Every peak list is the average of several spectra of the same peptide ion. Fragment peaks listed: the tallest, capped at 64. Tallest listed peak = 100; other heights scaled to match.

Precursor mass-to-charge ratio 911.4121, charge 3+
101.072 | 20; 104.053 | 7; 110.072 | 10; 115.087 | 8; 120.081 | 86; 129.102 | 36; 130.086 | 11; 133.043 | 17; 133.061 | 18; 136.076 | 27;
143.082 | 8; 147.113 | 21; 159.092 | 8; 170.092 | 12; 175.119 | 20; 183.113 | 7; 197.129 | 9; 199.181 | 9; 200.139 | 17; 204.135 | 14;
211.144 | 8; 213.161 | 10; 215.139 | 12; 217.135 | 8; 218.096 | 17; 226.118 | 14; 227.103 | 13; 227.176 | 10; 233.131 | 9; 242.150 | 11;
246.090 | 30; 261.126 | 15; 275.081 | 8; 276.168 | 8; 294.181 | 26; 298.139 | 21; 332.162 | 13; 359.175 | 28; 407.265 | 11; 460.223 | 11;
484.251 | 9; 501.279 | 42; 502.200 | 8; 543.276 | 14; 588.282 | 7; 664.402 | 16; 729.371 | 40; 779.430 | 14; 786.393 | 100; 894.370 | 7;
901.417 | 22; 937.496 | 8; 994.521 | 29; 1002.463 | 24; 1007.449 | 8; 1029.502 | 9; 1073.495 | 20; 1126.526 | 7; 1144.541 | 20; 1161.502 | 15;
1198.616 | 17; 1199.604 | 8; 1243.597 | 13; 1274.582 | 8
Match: QVSGM[Oxidation]EYTLC[Carbamidomethyl]N[Deamidated]SFGFGGTN[Deamidated]GSLIFK
Confidence: 0.90
Mods: oxidation on M5, carbamidomethylation on C10, deamidation on N11 and deamidation on N19
Chemical formula: C120H178N28O41S2
Monoisotopic mass: 2731.2146 Da
Intensity explained: 39%
Bond coverage: 8 of 24
Species: Escherichia coli
Annotation:
m/z 147.113: y1
m/z 294.181: y2
m/z 407.265: y3
m/z 204.135: y3^2
m/z 664.402: y6
m/z 779.430: y7
m/z 937.496: y9
m/z 994.521: y10
m/z 1198.616: y12
m/z 129.102: y1-H2O
m/z 130.086: y1-NH3
m/z 276.168: y2-H2O
m/z 298.139: b3-NH3
m/z 502.200: b5-NH3
m/z 894.370: b8-H2O
m/z 1007.449: b9-H2O
m/z 101.072: a1
m/z 200.139: a2
m/z 104.053: immonium M
m/z 120.081: immonium F
m/z 133.043: immonium C(cam)
m/z 136.076: immonium Y
m/z 1199.604: y12 13C

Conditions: Sample origin: Escherichia coli. Tandem mass spectra were obtained by HCD.